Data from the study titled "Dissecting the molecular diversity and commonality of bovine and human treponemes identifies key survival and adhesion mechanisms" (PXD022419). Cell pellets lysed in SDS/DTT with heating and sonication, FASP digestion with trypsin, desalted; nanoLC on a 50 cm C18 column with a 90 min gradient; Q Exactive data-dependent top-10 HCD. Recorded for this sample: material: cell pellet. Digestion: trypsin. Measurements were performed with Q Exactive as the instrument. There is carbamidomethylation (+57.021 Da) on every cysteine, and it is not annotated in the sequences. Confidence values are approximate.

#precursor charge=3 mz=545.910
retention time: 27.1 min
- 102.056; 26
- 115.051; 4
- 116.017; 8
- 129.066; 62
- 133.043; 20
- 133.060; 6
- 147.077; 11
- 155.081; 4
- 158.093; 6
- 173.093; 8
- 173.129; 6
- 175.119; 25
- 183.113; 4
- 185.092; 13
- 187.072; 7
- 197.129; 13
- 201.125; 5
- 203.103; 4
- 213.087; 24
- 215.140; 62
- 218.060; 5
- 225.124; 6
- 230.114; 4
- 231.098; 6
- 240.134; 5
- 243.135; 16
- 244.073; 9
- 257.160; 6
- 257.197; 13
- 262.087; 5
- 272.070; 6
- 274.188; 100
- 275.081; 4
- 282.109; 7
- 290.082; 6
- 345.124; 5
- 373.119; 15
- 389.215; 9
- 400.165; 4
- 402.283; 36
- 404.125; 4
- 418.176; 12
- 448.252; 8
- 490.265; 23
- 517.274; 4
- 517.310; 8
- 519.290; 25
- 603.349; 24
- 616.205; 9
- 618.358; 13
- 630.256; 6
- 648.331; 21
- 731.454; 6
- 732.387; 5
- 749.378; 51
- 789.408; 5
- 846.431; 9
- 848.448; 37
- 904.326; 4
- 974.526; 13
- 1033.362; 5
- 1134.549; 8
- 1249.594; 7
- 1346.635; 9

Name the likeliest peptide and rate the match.
1) KECPDCGGELTDVR | confident

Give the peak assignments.
- 175.119: y1
- 274.188: y2
- 389.215: y3
- 490.265: y4
- 603.349: y5
- 732.387: y6
- 789.408: y7
- 846.431: y8
- 418.176: b3
- 630.256: b5
- 904.326: b8
- 1033.362: b9
- 158.093: y1-NH3
- 257.160: y2-NH3
- 240.134: b2-H2O
- 400.165: b3-H2O
- 275.081: int(CGG)
- 373.119: int(CPD)
- 404.125: int(CGGE)
- 616.205: int(PDCGGE)
- 102.056: imm. E
- 133.043: imm. C(cam)
Likely interfering peptide: EIVTEATATR/2 at m/z 545.79, with b2 243.135, y4 448.252, y5 519.290, y6 648.331, y7 749.378, y8 848.448